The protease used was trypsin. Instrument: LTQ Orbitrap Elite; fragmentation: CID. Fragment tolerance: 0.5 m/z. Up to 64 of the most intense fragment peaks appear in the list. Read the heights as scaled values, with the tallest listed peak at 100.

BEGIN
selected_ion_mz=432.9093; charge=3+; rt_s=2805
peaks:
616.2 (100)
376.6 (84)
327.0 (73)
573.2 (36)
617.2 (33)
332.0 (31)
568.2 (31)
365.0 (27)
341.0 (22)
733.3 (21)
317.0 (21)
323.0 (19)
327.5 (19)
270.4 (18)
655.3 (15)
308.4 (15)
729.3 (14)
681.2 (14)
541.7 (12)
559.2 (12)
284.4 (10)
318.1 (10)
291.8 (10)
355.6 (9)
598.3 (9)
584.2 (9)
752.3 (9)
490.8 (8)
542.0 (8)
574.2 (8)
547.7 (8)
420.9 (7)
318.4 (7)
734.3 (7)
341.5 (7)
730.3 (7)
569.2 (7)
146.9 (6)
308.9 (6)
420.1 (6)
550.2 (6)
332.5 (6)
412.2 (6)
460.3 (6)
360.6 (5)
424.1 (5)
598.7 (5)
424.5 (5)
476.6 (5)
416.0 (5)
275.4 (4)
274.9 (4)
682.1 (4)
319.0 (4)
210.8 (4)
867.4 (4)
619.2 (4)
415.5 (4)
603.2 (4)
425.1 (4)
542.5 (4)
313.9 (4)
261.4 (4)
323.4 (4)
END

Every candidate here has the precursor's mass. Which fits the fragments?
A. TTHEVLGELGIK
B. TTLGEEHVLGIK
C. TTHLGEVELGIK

Candidate A.

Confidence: very strong
What each peak is:
* 284.4 = b5^2
* 308.4 = y6^2
* 317.0 = y3
* 332.0 = b6-H2O^2
* 341.0 = b6^2
* 365.0 = y7^2
* 412.2 = y4-H2O
* 490.8 = b9^2
* 547.7 = y10^2
* 550.2 = b5-H2O
* 559.2 = y5
* 568.2 = b5
* 569.2 = b5+i
* 598.3 = y11^2
* 616.2 = y6
* 617.2 = y6+i
* 681.2 = b6
* 682.1 = b6+i
* 729.3 = y7
* 730.3 = y7+i
* 867.4 = b8